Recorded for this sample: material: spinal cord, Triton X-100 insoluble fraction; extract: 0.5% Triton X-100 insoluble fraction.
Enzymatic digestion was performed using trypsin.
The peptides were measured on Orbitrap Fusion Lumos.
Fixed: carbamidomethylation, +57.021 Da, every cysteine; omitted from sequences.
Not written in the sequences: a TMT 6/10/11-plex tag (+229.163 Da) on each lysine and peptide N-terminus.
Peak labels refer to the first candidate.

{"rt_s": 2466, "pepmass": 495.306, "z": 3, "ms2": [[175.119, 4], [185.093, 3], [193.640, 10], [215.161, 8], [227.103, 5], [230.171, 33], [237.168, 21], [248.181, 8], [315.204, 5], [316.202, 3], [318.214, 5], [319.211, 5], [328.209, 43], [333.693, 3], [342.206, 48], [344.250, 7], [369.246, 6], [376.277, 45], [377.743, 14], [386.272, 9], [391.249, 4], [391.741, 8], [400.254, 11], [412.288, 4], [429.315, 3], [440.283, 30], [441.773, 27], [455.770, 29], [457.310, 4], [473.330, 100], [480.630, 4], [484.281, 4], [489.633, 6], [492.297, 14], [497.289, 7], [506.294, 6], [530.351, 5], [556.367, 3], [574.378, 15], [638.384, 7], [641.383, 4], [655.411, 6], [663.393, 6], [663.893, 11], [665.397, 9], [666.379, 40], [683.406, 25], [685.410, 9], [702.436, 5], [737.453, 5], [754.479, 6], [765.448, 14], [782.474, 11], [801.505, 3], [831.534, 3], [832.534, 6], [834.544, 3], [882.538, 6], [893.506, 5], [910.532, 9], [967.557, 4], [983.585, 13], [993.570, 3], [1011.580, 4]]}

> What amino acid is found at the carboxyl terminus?
Lysine, written K.

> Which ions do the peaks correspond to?
376.277 (y1); 473.330 (y2); 237.168 (y2++); 574.378 (y3); 702.436 (y4); 801.505 (y5); 386.272 (b1); 193.640 (b1++); 457.310 (b2); 683.406 (b4); 342.206 (b4++); 782.474 (b5); 391.741 (b5++); 910.532 (b6); 455.770 (b6++); 1011.580 (b7); 506.294 (b7++); 556.367 (y3-H2O); 685.410 (y4-NH3); 440.283 (b2-NH3); 665.397 (b4-H2O); 666.379 (b4-NH3); 333.693 (b4-NH3++); 765.448 (b5-NH3); 893.506 (b6-NH3); 993.570 (b7-H2O); 497.289 (b7-H2O++); 429.315 (a2); 655.411 (a4); 754.479 (a5); 882.538 (a6); 983.585 (a7); 489.633 (precursor-NH3+++); 227.103 (int. PE); 230.171 (whole tag)

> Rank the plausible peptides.
RAPEVQTPK
Certainty: 99%